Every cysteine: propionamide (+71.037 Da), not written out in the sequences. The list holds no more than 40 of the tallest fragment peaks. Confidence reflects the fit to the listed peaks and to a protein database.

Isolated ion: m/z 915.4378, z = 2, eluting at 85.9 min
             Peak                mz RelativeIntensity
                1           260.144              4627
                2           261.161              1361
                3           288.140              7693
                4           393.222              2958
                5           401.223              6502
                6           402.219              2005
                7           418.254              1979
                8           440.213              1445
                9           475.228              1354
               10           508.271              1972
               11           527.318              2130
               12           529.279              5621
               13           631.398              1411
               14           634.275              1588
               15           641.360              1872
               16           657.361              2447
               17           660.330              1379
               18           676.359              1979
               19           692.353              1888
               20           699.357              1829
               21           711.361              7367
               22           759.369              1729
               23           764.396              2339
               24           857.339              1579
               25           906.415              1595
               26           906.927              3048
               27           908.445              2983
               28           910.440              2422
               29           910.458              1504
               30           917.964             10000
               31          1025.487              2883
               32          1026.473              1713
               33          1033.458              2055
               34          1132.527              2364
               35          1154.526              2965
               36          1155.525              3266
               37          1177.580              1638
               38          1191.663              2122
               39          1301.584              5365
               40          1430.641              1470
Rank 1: CLIQFEDFANANAFR - 99%
PTMs: only the fixed ones
Calculated mass: 1828.8567 Da
Error: +2.4 ppm
Bond coverage: 8 of 14
Protein: NADP-dependent malic enzyme, mitochondrial (ME3, Q16798)
Position in protein: 275-289
Residues the ladder does not order: C1-L2, F8-A9, N10-N12, A13-R15
Peak assignments:
b2	288.140
b3	401.223
b4	529.279
y11	1301.584
a2	260.144
y10 isotope	1155.525
parent-NH3 2+	906.927
y10	1154.526
y3	393.222
y9	1025.487
b5	676.359
y6	692.353
parent-H2O 2+	906.415
y8	910.458

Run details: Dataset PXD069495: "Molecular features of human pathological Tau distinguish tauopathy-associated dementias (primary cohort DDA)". organism=Homo sapiens. Conditions of this sample: material: cerebral cortex; clinical group: chronic traumatic encephalopathy; extract: sarkosyl-insoluble fraction. The enzyme used for digestion was trypsin. The instrument was timsTOF Pro.